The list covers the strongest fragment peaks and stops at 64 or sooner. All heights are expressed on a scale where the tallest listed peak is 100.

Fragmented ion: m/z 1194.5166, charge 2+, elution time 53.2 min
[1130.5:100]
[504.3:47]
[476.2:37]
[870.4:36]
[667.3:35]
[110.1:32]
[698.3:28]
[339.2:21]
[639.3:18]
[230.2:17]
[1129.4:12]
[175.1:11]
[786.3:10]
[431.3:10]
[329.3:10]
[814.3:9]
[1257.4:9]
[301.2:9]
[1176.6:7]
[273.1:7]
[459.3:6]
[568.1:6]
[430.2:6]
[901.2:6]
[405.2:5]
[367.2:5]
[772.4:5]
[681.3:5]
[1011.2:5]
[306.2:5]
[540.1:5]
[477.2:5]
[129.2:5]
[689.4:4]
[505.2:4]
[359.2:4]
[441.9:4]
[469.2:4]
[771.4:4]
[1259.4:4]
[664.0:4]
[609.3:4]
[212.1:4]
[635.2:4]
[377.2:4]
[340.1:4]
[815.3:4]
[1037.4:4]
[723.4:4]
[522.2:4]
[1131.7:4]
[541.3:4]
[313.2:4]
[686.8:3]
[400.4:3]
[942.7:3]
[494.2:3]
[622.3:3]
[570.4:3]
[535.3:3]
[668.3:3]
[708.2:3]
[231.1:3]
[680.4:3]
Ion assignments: 110.1 is H immonium | 175.1 is y1 | 306.2 is y2 | 339.2 is a4 | 367.2 is b4 | 469.2 is y3 | 476.2 is a5 | 504.3 is b5 | 505.2 is b5 isotope | 570.4 is y4 | 639.3 is a6 | 667.3 is b6 | 668.3 is b6 isotope | 680.4 is y5-H2O | 681.3 is y5-NH3 | 686.8 is y12++ | 698.3 is y5 | 786.3 is a7 | 814.3 is b7 | 815.3 is b7 isotope | 870.4 is y7 | 1129.4 is y10 | 1257.4 is y11 | 1259.4 is b11
Candidate sequences:
1) VD[Dehydrated]GLHYFSDDKGSDGDQTYMR, 85%
Molecular formula: C102H146N28O37S
Mass error: +2.6 ppm
Intensity explained: 54%
Bond coverage: 13 of 20
Observed mass: 2387.019 Da
Order taken from the database: V1-L4, S8-D9, G12-D14, G15-D16

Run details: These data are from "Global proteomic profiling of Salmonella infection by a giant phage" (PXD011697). The sample was obtained from Salmonella phage SPN3US. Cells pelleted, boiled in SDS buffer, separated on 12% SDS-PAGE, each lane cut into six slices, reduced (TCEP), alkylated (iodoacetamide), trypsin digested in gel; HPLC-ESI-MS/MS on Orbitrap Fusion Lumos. Digestion: trypsin. Recorded on Orbitrap Fusion Lumos. Low-resolution MS/MS; allow 0.5 m/z on fragment masses.